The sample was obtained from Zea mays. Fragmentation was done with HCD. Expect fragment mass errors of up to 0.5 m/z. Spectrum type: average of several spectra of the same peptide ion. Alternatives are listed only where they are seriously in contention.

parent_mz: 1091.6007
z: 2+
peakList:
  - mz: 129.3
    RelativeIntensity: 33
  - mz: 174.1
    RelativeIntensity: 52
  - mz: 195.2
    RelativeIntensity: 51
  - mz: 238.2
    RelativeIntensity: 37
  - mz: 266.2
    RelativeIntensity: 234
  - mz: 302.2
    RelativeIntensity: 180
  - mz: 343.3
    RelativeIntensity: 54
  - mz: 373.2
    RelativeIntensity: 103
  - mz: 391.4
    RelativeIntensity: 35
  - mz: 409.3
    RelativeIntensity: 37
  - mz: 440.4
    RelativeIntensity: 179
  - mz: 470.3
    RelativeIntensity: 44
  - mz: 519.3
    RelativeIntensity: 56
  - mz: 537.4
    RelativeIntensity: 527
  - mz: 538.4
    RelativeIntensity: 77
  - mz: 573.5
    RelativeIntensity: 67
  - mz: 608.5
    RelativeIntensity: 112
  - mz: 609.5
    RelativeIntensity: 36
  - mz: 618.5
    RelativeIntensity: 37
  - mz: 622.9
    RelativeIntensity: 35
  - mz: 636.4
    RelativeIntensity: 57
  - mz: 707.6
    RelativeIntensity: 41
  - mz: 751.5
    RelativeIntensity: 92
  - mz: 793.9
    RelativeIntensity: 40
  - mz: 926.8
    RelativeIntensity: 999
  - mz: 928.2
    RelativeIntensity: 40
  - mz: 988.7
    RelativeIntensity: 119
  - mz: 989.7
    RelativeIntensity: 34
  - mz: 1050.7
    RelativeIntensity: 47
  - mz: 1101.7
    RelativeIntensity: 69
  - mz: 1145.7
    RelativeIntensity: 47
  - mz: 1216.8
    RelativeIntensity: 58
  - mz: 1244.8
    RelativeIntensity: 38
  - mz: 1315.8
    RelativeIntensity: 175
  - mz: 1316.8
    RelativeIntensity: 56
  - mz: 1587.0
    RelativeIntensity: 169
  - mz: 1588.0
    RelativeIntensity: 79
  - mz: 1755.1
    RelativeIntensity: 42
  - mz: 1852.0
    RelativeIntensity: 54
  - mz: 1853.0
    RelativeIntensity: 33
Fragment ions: {"343.3": "y3", "440.4": "y4", "537.4": "y5", "608.5": "y6", "707.6": "y7", "988.7": "y10", "1101.7": "y11", "1216.8": "y12", "1315.8": "y13", "1587.0": "y16", "1755.1": "y18", "1852.0": "y19", "926.8": "y19++", "519.3": "y5-H2O", "538.4": "y5 13C", "609.5": "y6 13C", "989.7": "y10 13C", "1316.8": "y13 13C", "1588.0": "y16 13C", "1853.0": "y19 13C"}
Best match: MQAPPAPSSVDLPLAVAPPPVK
Certainty: 0.99
Other contenders: none found
Modified residues: none | Theoretical neutral mass: 2181.1868 Da | Explained intensity: 69% | Bond coverage: 12 of 21 | Order taken from the database: M1-A3, P5-A6, P7-S9, P13-A15, P20-K22